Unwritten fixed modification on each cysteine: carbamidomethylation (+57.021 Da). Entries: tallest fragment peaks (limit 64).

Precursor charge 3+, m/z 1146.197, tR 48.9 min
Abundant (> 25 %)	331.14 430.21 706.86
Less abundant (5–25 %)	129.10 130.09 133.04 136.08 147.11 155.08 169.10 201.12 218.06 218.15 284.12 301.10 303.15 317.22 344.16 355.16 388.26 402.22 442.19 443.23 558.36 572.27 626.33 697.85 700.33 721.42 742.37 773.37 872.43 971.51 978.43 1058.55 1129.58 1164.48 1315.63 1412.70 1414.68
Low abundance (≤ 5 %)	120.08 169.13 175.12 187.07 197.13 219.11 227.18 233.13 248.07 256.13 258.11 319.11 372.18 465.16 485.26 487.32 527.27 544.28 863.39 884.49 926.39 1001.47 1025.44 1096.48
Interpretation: CGLVPVM[Oxidation]VEQYDADLCSAPGEASSYYAVAVAK
Estimated confidence: confident
Formula: C149H230N36O51S3; Theoretical neutral mass: 3435.5673 Da; Share of listed intensity explained: 89%; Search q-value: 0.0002; Stretches of unproven order: C1-G2, Q10-S17, G20-E21
Assignments:
* 147.11 = y1
* 218.15 = y2
* 317.22 = y3
* 388.26 = y4
* 487.32 = y5
* 558.36 = y6
* 721.42 = y7
* 884.49 = y8
* 971.51 = y9
* 1058.55 = y10
* 1129.58 = y11
* 1315.63 = y13
* 1412.70 = y14
* 706.86 = y14²⁺
* 742.37 = y15²⁺
* 218.06 = b2
* 331.14 = b3
* 430.21 = b4
* 527.27 = b5
* 626.33 = b6
* 773.37 = b7
* 872.43 = b8
* 1001.47 = b9
* 129.10 = y1-H2O
* 130.09 = y1-NH3
* 201.12 = y2-NH3
* 697.85 = y14-H2O²⁺
* 133.04 = a1
* 303.15 = a3
* 402.22 = a4
* 155.08 = int(PG)
* 169.10 = int(AP)
* 169.13 = int(VP-CO)
* 187.07 = int(DA)
* 197.13 = int(VP)
* 248.07 = int(CS)
* 256.13 = int(SAP)
* 258.11 = int(EQ)
* 284.12 = int(PGE)
* 301.10 = int(CSA-H2O)
* 319.11 = int(CSA)
* 344.16 = int(PVM[Oxidation])
* 355.16 = int(APGE)
* 442.19 = int(PGEAS)
* 443.23 = int(VPVM[Oxidation])
* 465.16 = int(YDAD)
* 572.27 = int(PVM[Oxidation]VE)
* 700.33 = int(PVM[Oxidation]VEQ)
* 136.08 = immonium Y

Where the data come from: This one is from Salmo salar. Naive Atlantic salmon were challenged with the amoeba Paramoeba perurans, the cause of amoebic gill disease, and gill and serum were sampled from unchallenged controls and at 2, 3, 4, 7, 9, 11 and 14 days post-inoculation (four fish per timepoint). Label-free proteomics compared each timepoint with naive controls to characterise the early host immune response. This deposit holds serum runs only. Recorded for this sample: material: blood serum. Digest: trypsin. For these measurements the instrument was Q Exactive and fragmentation was done by HCD.